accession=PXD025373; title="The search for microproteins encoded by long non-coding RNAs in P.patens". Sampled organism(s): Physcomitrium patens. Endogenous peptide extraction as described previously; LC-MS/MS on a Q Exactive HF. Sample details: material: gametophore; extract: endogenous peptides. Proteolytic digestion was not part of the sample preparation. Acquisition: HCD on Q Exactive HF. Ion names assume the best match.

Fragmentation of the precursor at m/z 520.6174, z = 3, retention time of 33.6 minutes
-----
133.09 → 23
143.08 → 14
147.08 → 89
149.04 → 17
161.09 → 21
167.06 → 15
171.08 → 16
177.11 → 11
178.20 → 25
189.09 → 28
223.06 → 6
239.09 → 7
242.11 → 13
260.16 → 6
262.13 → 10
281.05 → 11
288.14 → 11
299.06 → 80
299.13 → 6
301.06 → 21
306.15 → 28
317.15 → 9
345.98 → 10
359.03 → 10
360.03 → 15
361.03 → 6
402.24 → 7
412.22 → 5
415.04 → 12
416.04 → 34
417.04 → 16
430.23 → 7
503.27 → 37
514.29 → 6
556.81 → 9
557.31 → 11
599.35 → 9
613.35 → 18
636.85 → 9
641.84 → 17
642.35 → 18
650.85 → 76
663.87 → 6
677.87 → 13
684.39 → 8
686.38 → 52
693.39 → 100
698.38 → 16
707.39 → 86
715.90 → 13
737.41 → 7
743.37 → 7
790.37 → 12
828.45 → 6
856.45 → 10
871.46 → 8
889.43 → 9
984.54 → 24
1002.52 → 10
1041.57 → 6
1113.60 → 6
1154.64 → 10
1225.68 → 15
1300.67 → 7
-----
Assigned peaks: {"y1": 147.08, "a2": 161.09, "b2-H2O": 171.08, "b2": 189.09, "b3-H2O": 242.11, "y2": 260.16, "b4-H2O": 299.13, "b4": 317.15, "a5": 402.24, "b5-H2O": 412.22, "b5": 430.23, "y10-H2O(2+)": 556.81, "y10-H2O(2+)+i": 557.31, "y11-H2O(2+)": 613.35, "b13-H2O(2+)": 641.84, "b13-H2O(2+)+i": 642.35, "b13(2+)": 650.85, "y13-NH3(2+)": 677.87, "y13(2+)": 686.38, "b14-H2O(2+)": 698.38, "b14(2+)": 707.39, "y7": 790.37, "y8": 889.43, "y9": 1002.52, "y11-H2O": 1225.68, "b13": 1300.67}
Peptide matches:
#1 STAGLKLVDRDSGLQ - 0.99
Modified residues: none | Chemical formula: C65H114N20O24 | Calculated monoisotopic mass: 1558.8315 Da | Error: -0.7 ppm | Order not shown by the fragments: S1-T2, A3-G4, D9-G13